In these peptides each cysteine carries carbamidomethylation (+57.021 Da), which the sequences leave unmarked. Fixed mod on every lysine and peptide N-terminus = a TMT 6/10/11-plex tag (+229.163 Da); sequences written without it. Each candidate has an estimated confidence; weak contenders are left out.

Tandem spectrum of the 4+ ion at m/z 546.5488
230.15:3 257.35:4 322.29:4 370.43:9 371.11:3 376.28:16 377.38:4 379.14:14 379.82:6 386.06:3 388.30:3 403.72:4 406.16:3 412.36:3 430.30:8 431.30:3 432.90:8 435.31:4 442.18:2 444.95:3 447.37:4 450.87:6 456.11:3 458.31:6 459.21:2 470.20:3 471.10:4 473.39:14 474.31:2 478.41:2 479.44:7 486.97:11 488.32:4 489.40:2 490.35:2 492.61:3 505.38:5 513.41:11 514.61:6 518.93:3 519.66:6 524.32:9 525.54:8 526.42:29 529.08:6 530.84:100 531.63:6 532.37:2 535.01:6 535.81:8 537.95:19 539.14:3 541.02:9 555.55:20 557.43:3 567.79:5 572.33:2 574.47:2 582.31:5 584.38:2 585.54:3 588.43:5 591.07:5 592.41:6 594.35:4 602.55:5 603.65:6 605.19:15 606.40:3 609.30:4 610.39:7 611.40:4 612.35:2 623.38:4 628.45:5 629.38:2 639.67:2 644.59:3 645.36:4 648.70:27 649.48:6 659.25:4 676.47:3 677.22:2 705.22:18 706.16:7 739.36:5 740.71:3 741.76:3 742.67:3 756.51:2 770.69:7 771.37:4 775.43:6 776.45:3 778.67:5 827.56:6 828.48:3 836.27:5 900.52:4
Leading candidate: SIPTM[Oxidation]LSVHAEQMHK
Conf.: confident
PTMs: oxidation on M5 | Molecular formula: C89[13C]8H161N23[15N]2O27S2 | Monoisotopic mass: 2182.1644 Da | Precursor error: +0.8 ppm | Share of listed intensity explained: 26% | Backbone bonds with an ion: 9 of 14 | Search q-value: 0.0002 | From protein: Mediator of RNA polymerase II transcription subunit 24 (MED24, O75448) | Taxon: Homo sapiens | Order not fixed by the main ion series: S1-I2, P3-T4, A10-M13
Fragment assignments: 376.28 [y1]; 513.41 [y2]; 486.97 [y6^2]; 555.55 [y7^2]; 605.19 [y8^2]; 648.70 [y9^2]; 432.90 [y9^3]; 705.22 [y10^2]; 430.30 [b2]; 628.45 [b4]; 775.43 [b5]; 537.95 [b8^2]; 377.38 [y1 isotope]; 431.30 [b2 isotope]; 629.38 [b4 isotope]; 776.45 [b5 isotope]

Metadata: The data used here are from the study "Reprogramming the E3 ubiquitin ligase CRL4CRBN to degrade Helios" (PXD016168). Organism: Homo sapiens. Sample details: run type: fraction series; strain: Jurkat; material: cells; health: T-cell acute lymphoblastic leukemia cell line; time: 4 hours; tmt channels: vehicle (DMSO) x3, ALV1 1 µM, ALV2 1 µM; fraction: 22. The digesting enzyme was trypsin. The instrument in this experiment was Orbitrap Fusion Lumos; ions were fragmented by CID. Expect fragment mass errors of up to 0.5 m/z.